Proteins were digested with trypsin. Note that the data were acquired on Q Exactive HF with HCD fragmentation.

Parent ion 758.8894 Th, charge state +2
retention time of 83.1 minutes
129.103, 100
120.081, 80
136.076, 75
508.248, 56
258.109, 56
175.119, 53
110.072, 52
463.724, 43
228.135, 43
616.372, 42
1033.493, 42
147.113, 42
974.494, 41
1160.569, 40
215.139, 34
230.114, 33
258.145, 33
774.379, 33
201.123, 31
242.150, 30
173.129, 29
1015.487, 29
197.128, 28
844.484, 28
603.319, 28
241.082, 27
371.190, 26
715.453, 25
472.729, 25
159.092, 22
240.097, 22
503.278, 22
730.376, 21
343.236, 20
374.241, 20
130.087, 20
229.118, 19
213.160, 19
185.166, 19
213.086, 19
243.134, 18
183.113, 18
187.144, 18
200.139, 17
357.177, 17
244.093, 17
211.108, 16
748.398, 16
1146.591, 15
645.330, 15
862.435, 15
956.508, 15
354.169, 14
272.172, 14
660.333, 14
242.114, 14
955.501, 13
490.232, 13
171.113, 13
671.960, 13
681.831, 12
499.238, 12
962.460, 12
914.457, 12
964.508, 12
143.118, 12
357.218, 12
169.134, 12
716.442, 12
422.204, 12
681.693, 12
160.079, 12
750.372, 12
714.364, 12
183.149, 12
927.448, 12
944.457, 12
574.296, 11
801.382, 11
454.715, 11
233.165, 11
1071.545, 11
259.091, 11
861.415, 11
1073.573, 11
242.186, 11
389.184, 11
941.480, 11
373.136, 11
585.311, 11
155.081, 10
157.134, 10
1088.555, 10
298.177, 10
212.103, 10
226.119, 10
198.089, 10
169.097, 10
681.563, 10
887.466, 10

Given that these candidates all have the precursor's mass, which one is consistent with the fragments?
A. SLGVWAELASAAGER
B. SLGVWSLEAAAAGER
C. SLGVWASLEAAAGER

B, that is, SLGVWSLEAAAAGER.

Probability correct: 0.99
Peak annotations: 159.092 immonium W, 173.129 a2, 175.119 y1, 183.113 b2-H2O, 201.123 b2, 258.145 b3, 357.218 b4, 574.296 y6, 645.330 y7, 750.372 precursor-NH3++, 774.379 y8, 887.466 y9, 974.494 y10, 1160.569 y11